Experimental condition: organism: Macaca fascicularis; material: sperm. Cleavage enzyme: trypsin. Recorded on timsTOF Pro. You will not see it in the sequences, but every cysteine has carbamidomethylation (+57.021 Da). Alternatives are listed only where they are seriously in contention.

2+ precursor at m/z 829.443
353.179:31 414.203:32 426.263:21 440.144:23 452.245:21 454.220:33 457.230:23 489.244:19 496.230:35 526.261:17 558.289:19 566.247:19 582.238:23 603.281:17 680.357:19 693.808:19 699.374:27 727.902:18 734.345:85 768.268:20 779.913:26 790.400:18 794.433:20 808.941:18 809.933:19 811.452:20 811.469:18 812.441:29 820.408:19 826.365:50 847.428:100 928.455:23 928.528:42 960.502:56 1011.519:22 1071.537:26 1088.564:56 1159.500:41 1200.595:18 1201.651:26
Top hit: VADK(+43.01)IQLINNMLDK
Posterior probability: 40%
Peak annotations: b4 457.23 | y5-17 603.28 | y6 734.35 | y13^2+ 779.91 | b7-17 794.43 | b7 811.47 | y7 847.43 | y8 960.50 | y9-17 1071.54 | y9 1088.56 | y10 1201.65